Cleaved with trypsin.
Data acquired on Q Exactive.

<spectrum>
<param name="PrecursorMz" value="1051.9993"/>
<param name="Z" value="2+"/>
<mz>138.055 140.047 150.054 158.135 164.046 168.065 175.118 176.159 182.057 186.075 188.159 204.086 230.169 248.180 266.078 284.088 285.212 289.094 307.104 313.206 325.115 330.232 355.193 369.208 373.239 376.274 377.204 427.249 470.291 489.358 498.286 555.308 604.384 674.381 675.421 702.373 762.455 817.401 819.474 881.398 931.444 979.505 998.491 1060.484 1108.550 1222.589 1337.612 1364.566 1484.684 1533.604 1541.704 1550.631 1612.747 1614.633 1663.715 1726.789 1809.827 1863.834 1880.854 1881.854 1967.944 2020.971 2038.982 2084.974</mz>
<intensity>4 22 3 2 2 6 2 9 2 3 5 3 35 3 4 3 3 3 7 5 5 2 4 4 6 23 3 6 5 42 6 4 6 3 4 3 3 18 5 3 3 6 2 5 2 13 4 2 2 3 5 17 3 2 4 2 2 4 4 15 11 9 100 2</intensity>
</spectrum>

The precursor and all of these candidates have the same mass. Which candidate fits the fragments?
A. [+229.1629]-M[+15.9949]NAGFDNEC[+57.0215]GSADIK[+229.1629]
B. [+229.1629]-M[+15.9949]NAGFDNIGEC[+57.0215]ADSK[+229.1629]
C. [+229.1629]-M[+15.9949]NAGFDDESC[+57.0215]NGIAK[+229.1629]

Chosen: A ([+229.1629]-M[+15.9949]NAGFDNEC[+57.0215]GSADIK[+229.1629]). How many b and y ions does each candidate match? 17 for A, 10 for B and 9 for C.

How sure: firm, 99%
Fragment matches: 376.274 = y1 | 489.358 = y2 | 604.384 = y3 | 675.421 = y4 | 762.455 = y5 | 819.474 = y6 | 979.505 = y7 | 1108.550 = y8 | 1222.589 = y9 | 1337.612 = y10 | 1484.684 = y11 | 1541.704 = y12 | 1612.747 = y13 | 1726.789 = y14 | 377.204 = b1 | 881.398 = b6 | 1614.633 = b13 | 427.249 = b2-CH4SO | 498.286 = b3-CH4SO | 555.308 = b4-CH4SO | 702.373 = b5-CH4SO | 817.401 = b6-CH4SO | 931.444 = b7-CH4SO | 1060.484 = b8-CH4SO | 1364.566 = b11-CH4SO | 1550.631 = b13-CH4SO | 1663.715 = b14-CH4SO | 230.169 = intact tag